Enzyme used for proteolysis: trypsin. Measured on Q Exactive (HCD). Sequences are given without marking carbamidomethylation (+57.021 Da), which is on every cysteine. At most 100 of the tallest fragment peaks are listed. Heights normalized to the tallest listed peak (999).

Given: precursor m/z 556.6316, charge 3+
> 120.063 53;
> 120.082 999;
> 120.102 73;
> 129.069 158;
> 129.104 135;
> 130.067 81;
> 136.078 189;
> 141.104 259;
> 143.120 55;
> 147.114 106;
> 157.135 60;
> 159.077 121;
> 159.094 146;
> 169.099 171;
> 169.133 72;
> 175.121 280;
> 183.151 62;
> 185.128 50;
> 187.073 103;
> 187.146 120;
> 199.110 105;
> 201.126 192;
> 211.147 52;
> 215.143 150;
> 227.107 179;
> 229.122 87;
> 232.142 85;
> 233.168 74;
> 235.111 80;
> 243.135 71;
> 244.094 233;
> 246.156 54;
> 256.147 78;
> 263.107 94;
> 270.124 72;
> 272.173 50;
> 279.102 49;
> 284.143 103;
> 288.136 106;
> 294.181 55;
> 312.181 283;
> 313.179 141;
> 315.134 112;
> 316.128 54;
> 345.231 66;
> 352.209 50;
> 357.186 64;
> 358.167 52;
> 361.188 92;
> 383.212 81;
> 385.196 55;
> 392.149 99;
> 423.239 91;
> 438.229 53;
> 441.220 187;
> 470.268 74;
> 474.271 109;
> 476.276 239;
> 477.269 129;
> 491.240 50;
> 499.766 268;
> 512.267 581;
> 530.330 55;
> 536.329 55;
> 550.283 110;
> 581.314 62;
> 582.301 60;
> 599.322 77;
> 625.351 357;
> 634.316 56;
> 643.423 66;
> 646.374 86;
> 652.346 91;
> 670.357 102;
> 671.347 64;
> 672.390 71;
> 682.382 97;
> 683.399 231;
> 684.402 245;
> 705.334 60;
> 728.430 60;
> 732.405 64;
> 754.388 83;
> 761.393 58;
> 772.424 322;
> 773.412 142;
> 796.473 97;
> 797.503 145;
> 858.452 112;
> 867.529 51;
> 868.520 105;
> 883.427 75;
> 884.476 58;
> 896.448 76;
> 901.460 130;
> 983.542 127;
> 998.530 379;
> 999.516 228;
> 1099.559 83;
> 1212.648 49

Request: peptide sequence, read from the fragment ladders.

The precursor has m/z 556.6316 and charge 3+, which gives a neutral mass of 1666.873 Da.

Here is the y series, read from the C-terminus and starting from water plus a proton (19.018):
y1 175.121: +156.103 = R
y2 312.181: +137.060 = H
y3 441.220: +129.039 = E
y4 512.267: +71.047 = A
y5 625.351: +113.084 = L/I
y6 772.424: +147.073 = F
y7 901.460: +129.036 = E
y8 998.530: +97.070 = P
y9 1099.559: +101.029 = T
y10 1212.648: +113.089 = L/I
Delta (MH+ - last y): 455.23 = a stretch that the mass alone does not identify

From the N-terminus, the b series, with one proton (1.007) as its origin:
b2 169.099: +168.092 = possibly A + P (order not shown)
b ion 670.357: +501.258 = a stretch that the mass alone does not identify
b ion 896.448: +226.091 = possibly E + P (order not shown)

Between the cleavages of b 169.099 and y 1212.648, by the precursor mass: 287.14 = possibly M + R, or T + W (order not shown)

So far the sequence reads <gap 168.092><gap 287.14>LTPEFLAEHR, with masses in place of the unread parts. Mass does not tell L from I, so L stands for either.

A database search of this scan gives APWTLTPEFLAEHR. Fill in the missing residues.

AP weighs 168.090, for the gap of 168.092.
WT weighs 287.127, for the gap of 287.14.
Calculated mass 1666.847 Da; observed 1666.873 Da.

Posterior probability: 0.99
Peak assignments: 120.082 [immonium F], 141.104 [a2], 159.094 [immonium W], 169.099 [b2], 175.121 [y1], 312.181 [y2], 313.179 [y5++], 441.220 [y3], 491.240 [y8-NH3++], 499.766 [y8++], 512.267 [y4], 550.283 [y9++], 599.322 [internal PWTLT], 625.351 [y5], 652.346 [b6-H2O], 670.357 [b6], 754.388 [y6-H2O], 772.424 [y6], 883.427 [y7-H2O], 896.448 [b8], 901.460 [y7], 998.530 [y8], 1099.559 [y9], 1212.648 [y10]